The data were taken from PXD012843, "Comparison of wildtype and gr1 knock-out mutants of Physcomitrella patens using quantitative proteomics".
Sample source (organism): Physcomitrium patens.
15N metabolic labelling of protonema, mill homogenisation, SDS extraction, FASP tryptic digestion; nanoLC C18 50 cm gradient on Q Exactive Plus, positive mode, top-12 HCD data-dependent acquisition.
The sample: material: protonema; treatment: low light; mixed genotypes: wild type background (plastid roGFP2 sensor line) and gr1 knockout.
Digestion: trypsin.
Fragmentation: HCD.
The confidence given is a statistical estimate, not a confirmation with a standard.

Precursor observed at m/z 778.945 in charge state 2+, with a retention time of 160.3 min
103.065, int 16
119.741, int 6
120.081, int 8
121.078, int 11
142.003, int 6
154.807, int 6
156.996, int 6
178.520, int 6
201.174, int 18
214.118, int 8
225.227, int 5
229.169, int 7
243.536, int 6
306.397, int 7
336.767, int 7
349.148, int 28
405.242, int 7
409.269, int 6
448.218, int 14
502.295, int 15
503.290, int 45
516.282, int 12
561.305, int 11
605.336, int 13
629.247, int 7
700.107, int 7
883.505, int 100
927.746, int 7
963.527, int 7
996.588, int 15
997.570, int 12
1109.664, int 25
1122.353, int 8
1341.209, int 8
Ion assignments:
120.081: F immonium
214.118: int NV
349.148: b3
448.218: b4
561.305: b5
883.505: y8
996.588: y9
1109.664: y10
Call: SFNVLIPEQGIALR
Estimated probability: 90%
Modifications: none; Elemental formula: C71H117N19O20; Calculated mass: 1555.8722 Da; Cleavages seen: 4 of 13; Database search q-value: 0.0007; Protein: thioredoxin-dependent peroxiredoxin (LOC112294695, A9RVC0); Protein positions: 198-211